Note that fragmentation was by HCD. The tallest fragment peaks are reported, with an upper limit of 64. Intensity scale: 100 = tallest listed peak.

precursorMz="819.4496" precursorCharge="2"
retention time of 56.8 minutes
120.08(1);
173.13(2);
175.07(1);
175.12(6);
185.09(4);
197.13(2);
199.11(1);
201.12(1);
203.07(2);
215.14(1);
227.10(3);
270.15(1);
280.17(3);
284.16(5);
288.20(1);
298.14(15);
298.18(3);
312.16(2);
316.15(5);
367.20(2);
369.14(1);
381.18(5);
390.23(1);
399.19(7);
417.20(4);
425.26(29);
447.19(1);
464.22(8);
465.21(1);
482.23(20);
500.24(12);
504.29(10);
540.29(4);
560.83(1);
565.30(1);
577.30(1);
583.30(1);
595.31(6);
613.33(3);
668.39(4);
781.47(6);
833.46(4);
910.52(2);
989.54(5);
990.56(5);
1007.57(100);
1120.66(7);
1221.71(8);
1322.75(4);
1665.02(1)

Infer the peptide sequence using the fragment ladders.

Charge 2+ and m/z 819.4496 put the neutral mass of the precursor at 1636.885 Da.

The y series is read from the C-terminus and starts from water plus a proton (19.018):
y1 175.12: +156.10 = R
y2 288.20: +113.08 = L/I
y3 425.26: +137.06 = H
y4 540.29: +115.03 = D
y5 668.39: +128.10 = K
y6 781.47: +113.08 = L/I
y7 910.52: +129.05 = E
y8 1007.57: +97.05 = P
y9 1120.66: +113.09 = L/I
y11 1322.75: +202.09 = possibly A + M, or T + T
Mass difference, last y ion to MH+: 315.14 = residues not identified by this step

b ladder, starting at 1.007 for a proton, read from the N-terminus:
b2 203.07: +202.06 = possibly A + M, or D + S
b3 316.15: +113.08 = L/I
b4 417.20: +101.05 = T

From b 417.20, y 1120.66 and the neutral mass: 101.04 = T

That gives (202.06 Da)LTTLPELKDHLR; these steps do not settle the rest. Mass does not tell L from I, so L stands for either.

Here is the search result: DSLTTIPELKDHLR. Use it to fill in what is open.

DS accounts for the 202.06 gap (calc. 202.059).
Total: 1636.878 Da calculated, 1636.885 Da from the precursor.

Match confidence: confident
Assignments:
173.13: internal SL-CO
175.07: a2
175.12: y1
197.13: internal LT-H2O
199.11: internal PE-CO
201.12: internal SL
203.07: b2
215.14: internal LT
227.10: internal PE
288.20: y2
298.14: b3-H2O
316.15: b3
399.19: b4-H2O
417.20: b4
425.26: y3
500.24: b5-H2O
504.29: y8²⁺
540.29: y4
560.83: y9²⁺
613.33: b6-H2O
668.39: y5
781.47: y6
910.52: y7
1007.57: y8
1120.66: y9
1322.75: y11